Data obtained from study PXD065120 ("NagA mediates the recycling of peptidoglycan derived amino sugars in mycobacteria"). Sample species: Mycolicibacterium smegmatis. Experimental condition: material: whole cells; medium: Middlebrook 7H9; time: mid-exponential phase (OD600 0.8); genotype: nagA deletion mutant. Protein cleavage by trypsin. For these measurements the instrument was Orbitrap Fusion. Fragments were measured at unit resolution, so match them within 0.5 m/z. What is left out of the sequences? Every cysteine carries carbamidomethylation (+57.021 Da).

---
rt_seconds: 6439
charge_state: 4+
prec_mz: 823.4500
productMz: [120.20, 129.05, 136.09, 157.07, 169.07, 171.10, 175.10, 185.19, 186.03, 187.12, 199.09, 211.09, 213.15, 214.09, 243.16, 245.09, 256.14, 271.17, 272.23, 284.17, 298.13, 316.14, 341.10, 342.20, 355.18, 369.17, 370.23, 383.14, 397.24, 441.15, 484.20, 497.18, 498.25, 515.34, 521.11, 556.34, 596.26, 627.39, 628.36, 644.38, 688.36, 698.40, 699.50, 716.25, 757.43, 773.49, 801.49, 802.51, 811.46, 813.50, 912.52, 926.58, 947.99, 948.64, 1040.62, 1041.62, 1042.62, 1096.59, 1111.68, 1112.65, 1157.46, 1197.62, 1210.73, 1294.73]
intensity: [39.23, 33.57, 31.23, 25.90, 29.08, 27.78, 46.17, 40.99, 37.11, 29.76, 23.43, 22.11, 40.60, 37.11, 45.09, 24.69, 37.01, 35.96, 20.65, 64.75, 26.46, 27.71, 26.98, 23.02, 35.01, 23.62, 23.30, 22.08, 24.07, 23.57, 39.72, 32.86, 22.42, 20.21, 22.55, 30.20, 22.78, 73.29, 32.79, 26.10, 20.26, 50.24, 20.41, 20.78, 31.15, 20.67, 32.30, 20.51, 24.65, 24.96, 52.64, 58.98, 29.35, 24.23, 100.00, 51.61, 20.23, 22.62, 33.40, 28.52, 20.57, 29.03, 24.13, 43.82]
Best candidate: LALAGEFVPDAVNVGGGVVGEEVAPWLELVRK (90%)
Mods: none; Formula: C151H240N38O44; Monoisotopic mass: 3289.7711 Da; Share of listed intensity explained: 33%; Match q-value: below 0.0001; Protein: D-3-phosphoglycerate dehydrogenase (serA, I7FJ29); Order not shown by the fragments: L1-A2, G5-V8, D10-V14, G15-E22, P25-W26, L29-K32
Peak annotations: 120.20: imm F; 129.05: y1-H2O; 157.07: a2; 185.19: b2; 298.13: b3; 369.17: b4; 515.34: y4; 521.11: y8++; 556.34: y9++; 644.38: y5; 757.43: y6; 773.49: a8; 801.49: b8; 802.51: b8 isotope; 947.99: y18++; 1040.62: y8; 1041.62: y8 isotope; 1111.68: y9; 1112.65: y9 isotope; 1197.62: y23++; 1210.73: y10